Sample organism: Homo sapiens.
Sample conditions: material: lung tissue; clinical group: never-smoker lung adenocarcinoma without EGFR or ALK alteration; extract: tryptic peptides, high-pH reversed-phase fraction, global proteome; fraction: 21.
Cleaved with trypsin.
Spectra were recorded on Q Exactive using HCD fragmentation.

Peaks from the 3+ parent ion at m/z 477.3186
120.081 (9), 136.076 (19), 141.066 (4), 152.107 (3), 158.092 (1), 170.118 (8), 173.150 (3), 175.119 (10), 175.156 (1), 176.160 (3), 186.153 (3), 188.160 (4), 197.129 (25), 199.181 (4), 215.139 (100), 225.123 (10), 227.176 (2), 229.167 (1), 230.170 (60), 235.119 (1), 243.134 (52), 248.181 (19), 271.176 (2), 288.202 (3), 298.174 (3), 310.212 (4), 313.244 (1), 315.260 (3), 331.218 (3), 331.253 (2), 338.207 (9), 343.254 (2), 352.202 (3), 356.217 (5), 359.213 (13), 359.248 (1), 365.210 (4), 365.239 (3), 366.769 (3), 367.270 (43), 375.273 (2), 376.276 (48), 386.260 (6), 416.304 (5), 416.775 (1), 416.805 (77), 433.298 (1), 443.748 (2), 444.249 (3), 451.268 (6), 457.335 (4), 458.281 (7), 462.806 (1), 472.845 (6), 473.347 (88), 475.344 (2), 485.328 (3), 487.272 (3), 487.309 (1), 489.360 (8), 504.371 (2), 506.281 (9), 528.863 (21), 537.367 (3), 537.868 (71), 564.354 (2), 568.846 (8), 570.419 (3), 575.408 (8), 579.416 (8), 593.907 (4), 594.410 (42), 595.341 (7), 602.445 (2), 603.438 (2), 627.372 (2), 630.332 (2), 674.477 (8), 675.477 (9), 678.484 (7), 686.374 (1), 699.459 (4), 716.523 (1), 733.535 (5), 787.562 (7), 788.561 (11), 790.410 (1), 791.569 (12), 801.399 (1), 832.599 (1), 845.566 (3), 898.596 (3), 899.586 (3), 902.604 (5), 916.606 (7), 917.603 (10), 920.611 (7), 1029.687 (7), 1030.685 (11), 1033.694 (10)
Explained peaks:
199.181 int LL-CO
215.139 a(2)
225.123 b(2)-H2O
227.176 int LL
230.170 intact tag
243.134 b(2)
338.207 b(3)-H2O
356.217 b(3)
359.248 y(1)-NH3
367.270 y(2)++
376.276 y(1)
416.805 y(3)++
457.335 int VK(tmt)
473.347 y(4)++
528.863 y(5)-H2O++
537.868 y(5)++
570.419 int IVK(tmt)
594.410 y(6)++
699.459 int EIVK(tmt)
733.535 y(2)
832.599 y(3)
Best match: ELLEIVK(tmt)K(tmt) - 0.99
PTMs: a TMT 6/10/11-plex tag on K7 and a TMT 6/10/11-plex tag on K8; Theoretical neutral mass: 1428.9321 Da; Bonds covered: 6 of 7; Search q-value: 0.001; Protein match: S-adenosylmethionine synthase isoform type-2 (MAT2A, P31153); Position in protein: 344-351; Organism: Homo sapiens; Precursor neutral mass: 1428.934 Da; Order not fixed by the main ion series: E1-L2